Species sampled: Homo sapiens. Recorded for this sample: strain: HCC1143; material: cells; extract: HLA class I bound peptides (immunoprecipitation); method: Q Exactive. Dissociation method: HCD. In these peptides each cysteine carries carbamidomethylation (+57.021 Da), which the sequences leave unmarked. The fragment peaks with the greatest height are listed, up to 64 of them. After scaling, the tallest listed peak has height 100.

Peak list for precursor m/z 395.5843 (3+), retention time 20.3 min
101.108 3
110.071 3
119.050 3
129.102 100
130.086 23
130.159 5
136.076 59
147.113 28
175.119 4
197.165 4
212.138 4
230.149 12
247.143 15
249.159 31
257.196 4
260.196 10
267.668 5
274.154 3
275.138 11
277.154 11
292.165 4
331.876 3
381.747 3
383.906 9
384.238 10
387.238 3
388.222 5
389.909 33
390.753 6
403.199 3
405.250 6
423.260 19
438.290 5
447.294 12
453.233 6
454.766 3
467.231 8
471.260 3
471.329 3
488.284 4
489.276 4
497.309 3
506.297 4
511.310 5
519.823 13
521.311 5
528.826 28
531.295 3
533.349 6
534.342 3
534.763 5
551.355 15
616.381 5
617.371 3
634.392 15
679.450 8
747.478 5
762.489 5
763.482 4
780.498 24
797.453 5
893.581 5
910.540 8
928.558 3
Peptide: KYLTKKYLK
ID confidence: very strong
Chemical formula: C58H97N13O13
Calculated monoisotopic mass: 1183.7329 Da
Precursor error: -1.5 ppm
Explained intensity: 81%
Precursor neutral mass: 1183.731 Da
Peaks accounted for:
- 129.102: y1-H2O
- 136.076: immonium Y
- 389.909: parent-NH3³⁺
- 249.159: int YL-CO
- 528.826: y8²⁺
- 147.113: y1
- 780.498: y6
- 130.086: y1-NH3
- 423.260: y3
- 634.392: b5
- 551.355: y4
- 519.823: b8²⁺
- 230.149: int TK
- 447.294: y7²⁺
- 277.154: int YL
- 275.138: b2-NH3
- 260.196: y2
- 679.450: y5
- 405.250: b3
- 390.753: y6²⁺
- 521.311: int TKKY
- 762.489: b6
- 438.290: y7-H2O²⁺
- 511.310: b8-NH3²⁺
- 893.581: y7
- 616.381: b5-H2O
- 388.222: b3-NH3
- 267.668: y4-NH3²⁺
- 212.138: int TK-H2O
- 506.297: b4
- 292.165: b2
- 257.196: int KK
- 488.284: b4-H2O
- 617.371: b5-NH3
- 101.108: a1
- 454.766: b7-NH3²⁺
- 381.747: b6²⁺
- 274.154: b2-H2O
- 471.329: int LTKK
- 387.238: b3-H2O